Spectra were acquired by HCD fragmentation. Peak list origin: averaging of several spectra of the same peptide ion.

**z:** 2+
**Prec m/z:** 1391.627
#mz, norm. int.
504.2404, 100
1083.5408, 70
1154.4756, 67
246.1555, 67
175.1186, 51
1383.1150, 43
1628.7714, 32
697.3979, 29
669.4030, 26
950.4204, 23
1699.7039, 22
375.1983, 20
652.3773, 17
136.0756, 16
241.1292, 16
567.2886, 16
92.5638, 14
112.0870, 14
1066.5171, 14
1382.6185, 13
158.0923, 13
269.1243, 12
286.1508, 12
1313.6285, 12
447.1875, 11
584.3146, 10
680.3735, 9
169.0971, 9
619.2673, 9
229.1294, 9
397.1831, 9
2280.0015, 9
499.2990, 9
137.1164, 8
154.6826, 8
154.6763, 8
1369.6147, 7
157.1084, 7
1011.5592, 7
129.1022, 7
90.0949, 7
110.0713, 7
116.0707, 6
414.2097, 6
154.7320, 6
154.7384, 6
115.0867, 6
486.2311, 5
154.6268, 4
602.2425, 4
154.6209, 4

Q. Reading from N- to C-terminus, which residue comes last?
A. Arginine (R).

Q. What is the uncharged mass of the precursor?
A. Applying (m/z − 1.00728) × 2 yields 2781.239 Da.

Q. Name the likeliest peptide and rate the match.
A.
* REQLGLPSSDTEISDTCPAYDEEAR (prob. 0.99)

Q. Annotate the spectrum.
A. {"y1": 175.1186, "y2": 246.1555, "y3": 375.1983, "y4": 504.2404, "y5": 619.2673, "y8": 950.4204, "y10": 1154.4756, "y15": 1699.7039, "b2": 286.1508, "b3": 414.2097, "b5": 584.3146, "b6": 697.3979, "b10": 1083.5408, "b12": 1313.6285, "b15": 1628.7714, "y1-18": 157.1084, "y1-17": 158.0923, "y2-17": 229.1294, "y4-18": 486.2311, "y5-17": 602.2425, "b2-17": 269.1243, "b3-17": 397.1831, "b5-17": 567.2886, "b6-17": 680.3735, "b10-17": 1066.5171, "a6": 669.4030, "p-18^2+": 1382.6185, "p-17^2+": 1383.1150, "internal PA": 169.0971, "internal PAYD": 447.1875, "immonium R-17": 112.0870, "immonium Y": 136.0756}

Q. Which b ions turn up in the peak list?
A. b2, b3, b5, b6, b10, b12 and b15.

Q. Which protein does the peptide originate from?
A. PEP-dependent dihydroxyacetone kinase, phosphoryl donor subunit DhaM (dhaM, P37349), residues 132 to 156.